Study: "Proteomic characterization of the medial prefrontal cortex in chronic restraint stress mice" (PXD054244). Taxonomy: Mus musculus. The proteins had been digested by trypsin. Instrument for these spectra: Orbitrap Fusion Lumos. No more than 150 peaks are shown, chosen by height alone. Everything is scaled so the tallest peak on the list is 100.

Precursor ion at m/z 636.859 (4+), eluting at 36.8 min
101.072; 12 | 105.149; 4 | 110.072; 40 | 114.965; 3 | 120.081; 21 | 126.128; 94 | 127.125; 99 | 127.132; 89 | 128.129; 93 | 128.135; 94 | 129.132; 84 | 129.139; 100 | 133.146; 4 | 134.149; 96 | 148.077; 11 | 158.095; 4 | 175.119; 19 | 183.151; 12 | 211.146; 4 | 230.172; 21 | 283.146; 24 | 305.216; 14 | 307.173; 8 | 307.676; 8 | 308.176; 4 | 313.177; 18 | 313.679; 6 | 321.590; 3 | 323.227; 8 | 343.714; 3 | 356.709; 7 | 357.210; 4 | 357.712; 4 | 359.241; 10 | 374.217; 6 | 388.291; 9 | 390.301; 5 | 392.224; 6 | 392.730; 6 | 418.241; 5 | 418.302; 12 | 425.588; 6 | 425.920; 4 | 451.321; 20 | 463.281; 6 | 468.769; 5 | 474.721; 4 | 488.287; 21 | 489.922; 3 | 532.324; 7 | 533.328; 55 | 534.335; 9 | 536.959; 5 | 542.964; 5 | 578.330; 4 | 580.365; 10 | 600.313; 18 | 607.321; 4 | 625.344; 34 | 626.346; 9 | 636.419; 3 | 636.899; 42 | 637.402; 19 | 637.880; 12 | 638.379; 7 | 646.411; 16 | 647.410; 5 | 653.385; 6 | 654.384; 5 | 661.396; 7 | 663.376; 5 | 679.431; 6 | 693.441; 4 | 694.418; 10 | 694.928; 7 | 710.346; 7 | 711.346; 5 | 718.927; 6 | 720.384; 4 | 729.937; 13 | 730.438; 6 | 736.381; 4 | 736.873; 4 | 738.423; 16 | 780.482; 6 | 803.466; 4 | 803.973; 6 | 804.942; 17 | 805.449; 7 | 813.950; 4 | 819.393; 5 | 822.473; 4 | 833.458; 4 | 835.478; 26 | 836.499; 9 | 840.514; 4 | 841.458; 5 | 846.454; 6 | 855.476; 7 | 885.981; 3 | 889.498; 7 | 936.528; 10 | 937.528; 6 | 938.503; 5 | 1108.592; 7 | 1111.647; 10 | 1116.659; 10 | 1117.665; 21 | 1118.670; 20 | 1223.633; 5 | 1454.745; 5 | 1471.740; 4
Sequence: [+304.2071]-LDIQDK[+304.2071]DGDTPLHEALR (prob. 99%)
Calculated mass: 2543.3841 Da | Explained intensity: 69% | From protein: E3 ubiquitin-protein ligase MIB1 (Mib1, Q80SY4) | Organism: Mus musculus | Precursor neutral mass: 2543.407 Da
Labelled peaks: y1 at 175.119; y3 at 359.241; y4 at 488.287; y5 at 625.344; y5++ at 313.177; y6 at 738.423; y7 at 835.478; y7++ at 418.241; y8 at 936.528; y8++ at 468.769; y10 at 1108.592; y13++ at 885.981; b1 at 418.302; b2 at 533.328; b3 at 646.411; b5 at 889.498; b6++ at 661.396; b7++ at 718.927; b9++ at 804.942; b10++ at 855.476; y1-NH3 at 158.095; y5-H2O at 607.321; b10-H2O++ at 846.454; a1 at 390.301; PL-CO internal at 183.151; PL internal at 211.146; DK[+304.2071]DG internal at 720.384; imm Q at 101.072; imm H at 110.072; tag ion at 305.216; reporter at 126.128; reporter at 127.125; reporter at 127.132; reporter at 128.129; reporter at 128.135; reporter at 129.132; reporter at 129.139; reporter at 133.146; reporter at 134.149; y5++ iso1 at 313.679; b2 iso1 at 534.335; y5 iso1 at 626.346; b3 iso1 at 647.410; b9++ iso1 at 805.449; y8 iso1 at 937.528